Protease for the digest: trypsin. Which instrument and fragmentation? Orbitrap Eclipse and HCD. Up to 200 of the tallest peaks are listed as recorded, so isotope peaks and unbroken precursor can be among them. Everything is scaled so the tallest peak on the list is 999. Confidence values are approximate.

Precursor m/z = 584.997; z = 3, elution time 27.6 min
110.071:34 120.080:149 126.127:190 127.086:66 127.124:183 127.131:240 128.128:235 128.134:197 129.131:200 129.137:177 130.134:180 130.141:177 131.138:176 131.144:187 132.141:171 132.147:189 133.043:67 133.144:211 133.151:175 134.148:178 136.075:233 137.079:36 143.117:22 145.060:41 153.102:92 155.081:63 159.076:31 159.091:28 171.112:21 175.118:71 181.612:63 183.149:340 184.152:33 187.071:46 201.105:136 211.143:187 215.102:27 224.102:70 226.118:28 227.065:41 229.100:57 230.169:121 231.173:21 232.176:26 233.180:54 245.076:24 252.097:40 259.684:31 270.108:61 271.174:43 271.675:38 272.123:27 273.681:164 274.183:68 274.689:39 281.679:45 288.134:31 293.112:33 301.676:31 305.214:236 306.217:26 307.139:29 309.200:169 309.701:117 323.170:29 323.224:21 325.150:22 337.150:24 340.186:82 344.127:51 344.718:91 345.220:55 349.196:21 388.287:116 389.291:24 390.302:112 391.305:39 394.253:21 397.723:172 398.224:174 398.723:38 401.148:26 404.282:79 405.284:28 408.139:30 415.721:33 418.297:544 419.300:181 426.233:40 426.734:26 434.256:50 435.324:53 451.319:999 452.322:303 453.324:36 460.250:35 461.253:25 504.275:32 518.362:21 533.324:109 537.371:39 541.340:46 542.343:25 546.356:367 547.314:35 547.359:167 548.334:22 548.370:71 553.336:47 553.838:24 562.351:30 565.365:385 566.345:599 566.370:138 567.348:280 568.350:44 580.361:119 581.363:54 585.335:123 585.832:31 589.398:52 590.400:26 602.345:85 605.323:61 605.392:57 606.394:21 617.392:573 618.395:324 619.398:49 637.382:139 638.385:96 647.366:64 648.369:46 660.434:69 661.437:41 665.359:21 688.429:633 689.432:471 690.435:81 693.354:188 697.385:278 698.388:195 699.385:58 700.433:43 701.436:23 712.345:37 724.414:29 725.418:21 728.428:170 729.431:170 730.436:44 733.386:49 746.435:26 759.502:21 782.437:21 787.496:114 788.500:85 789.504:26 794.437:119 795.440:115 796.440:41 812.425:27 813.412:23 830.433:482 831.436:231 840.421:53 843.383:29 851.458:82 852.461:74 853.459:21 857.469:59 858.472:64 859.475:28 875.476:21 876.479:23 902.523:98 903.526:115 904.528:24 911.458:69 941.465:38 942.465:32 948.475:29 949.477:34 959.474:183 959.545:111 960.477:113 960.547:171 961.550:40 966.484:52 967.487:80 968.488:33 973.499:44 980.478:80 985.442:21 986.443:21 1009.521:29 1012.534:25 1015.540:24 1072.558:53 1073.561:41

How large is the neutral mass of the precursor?
Taking the proton mass 1.00728 off the m/z and then multiplying by 3 gives 1751.969 Da.

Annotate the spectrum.
y1 = 451.319 | y2 = 566.345 | y3 = 697.385 | y3^2 = 349.196 | y4 = 794.437 | y4^2 = 397.723 | y5 = 851.458 | y5^2 = 426.233 | y6 = 966.484 | b1 = 418.297 | b2 = 546.356 | b3 = 617.392 | b4 = 688.429 | b5 = 787.496 | b6 = 902.523 | b7 = 959.545 | y2-H2O = 548.334 | y6-H2O = 948.475 | a1 = 390.302 | a2 = 518.362 | a3 = 589.398 | a4 = 660.434 | a5 = 759.502 | GP-CO internal = 127.086 | AV-CO internal = 143.117 | GP internal = 155.081 | AV internal = 171.112 | PM-CO internal = 201.105 | VD internal = 215.102 | PM internal = 229.100 | DGP internal = 270.108 | VDG internal = 272.123 | PMD internal = 344.127 | DGPM internal = 401.148 | intact tag = 305.214 | reporter ion = 126.127 | reporter ion = 127.124 | reporter ion = 127.131 | reporter ion = 128.128 | reporter ion = 128.134 | reporter ion = 129.131 | reporter ion = 129.137 | reporter ion = 130.134 | reporter ion = 130.141 | reporter ion = 131.138 | reporter ion = 131.144 | reporter ion = 132.141 | reporter ion = 132.147 | reporter ion = 133.144 | reporter ion = 133.151 | reporter ion = 134.148 | intact tag 13C = 306.217 | a1 13C = 391.305 | y4^2 13C = 398.224 | y4^2 13C2 = 398.723 | b1 13C = 419.300 | y5^2 13C = 426.734 | y1 13C = 452.322 | y1 13C2 = 453.324 | b2 13C = 547.359 | y2 13C = 567.348 | y2 13C2 = 568.350 | a3 13C = 590.400 | b3 13C = 618.395 | b3 13C2 = 619.398 | a4 13C = 661.437 | b4 13C = 689.432 | b4 13C2 = 690.435 | y3 13C = 698.388 | y3 13C2 = 699.385 | b5 13C = 788.500 | b5 13C2 = 789.504 | y4 13C = 795.440 | y4 13C2 = 796.440 | y5 13C = 852.461 | y5 13C2 = 853.459 | y6-H2O 13C = 949.477

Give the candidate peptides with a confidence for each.
(+304.21)-LQAAVDGPMDK(+304.21) (secure, 99%)